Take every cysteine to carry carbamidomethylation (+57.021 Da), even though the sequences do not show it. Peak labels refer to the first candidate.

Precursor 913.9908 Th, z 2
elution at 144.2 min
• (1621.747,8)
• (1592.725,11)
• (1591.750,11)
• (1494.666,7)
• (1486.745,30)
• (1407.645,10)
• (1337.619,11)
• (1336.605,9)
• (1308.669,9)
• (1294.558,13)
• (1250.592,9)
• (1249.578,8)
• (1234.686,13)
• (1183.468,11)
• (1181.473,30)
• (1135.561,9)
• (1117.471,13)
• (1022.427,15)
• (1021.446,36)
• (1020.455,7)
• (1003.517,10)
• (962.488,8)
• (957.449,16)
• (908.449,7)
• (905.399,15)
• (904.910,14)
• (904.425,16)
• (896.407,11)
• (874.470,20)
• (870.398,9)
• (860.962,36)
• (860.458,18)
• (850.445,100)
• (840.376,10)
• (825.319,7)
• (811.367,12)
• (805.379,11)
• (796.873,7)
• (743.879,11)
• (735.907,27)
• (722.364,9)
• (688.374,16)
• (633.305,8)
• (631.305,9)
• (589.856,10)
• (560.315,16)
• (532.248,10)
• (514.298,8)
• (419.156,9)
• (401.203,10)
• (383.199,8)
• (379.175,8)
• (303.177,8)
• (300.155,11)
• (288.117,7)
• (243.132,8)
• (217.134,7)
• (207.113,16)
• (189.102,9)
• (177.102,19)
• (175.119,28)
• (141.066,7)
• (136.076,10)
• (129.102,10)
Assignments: 136.08 immonium Y, 175.12 y1, 303.18 y3, 383.20 y4-NH3, 589.86 y11 2+, 735.91 y13 2+, 805.38 b7
Possible peptides:
1) VAADYERPLEVIAPGAR 0.90
Mods: none
Formula: C81H131N23O25
Calculated mass: 1825.9686 Da
Explained intensity: 11%
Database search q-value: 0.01
Residues whose order the peaks leave open: V1-D4, Y5-E6, P8-P14, G15-A16

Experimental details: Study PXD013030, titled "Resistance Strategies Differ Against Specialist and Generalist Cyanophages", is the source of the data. Conditions of this sample: organism: Synechococcus; treatment: uninfected. Cleaved with trypsin. Instrument = Q Exactive; fragmentation = HCD.